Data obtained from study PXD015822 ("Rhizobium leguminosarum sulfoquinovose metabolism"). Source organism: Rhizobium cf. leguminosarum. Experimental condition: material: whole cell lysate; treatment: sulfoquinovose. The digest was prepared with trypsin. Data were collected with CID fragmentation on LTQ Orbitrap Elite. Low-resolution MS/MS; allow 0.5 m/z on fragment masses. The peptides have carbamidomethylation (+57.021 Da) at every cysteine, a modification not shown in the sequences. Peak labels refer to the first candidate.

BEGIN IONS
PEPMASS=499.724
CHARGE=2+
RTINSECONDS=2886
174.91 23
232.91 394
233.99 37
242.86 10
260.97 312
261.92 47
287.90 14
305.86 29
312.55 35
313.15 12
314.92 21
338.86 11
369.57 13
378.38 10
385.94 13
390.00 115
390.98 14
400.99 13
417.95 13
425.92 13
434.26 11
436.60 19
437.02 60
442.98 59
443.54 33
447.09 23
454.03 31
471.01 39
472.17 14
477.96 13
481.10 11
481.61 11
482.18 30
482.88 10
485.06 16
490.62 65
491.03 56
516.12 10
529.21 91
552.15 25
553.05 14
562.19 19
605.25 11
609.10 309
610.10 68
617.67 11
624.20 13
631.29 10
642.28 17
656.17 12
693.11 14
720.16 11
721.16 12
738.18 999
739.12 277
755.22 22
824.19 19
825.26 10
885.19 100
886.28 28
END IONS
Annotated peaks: y1 +R = 174.91; y2 +M = 305.86; y3 +M = 437.02; y4 +D = 552.15; y5 +G = 609.10; y6 +E = 738.18; y7 +F = 885.19; y7 2+ = 442.98; b2 +LF = 260.97; b3 +E = 390.00; b4 +G = 447.09; a2 = 232.91; precursor-H2O 2+ = 490.62; b3 isotope = 390.98; y5 isotope = 610.10; y6 isotope = 739.12; y7 isotope = 886.28
Proposed peptides:
1. LFEGDMMR | 99%
Calculated monoisotopic mass: 997.4361 Da
Explained intensity: 77%
Protein match: Phosphoribosylaminoimidazole-succinocarboxamide synthase (purC, A0A154ICM2)
Residues whose order the peaks leave open: none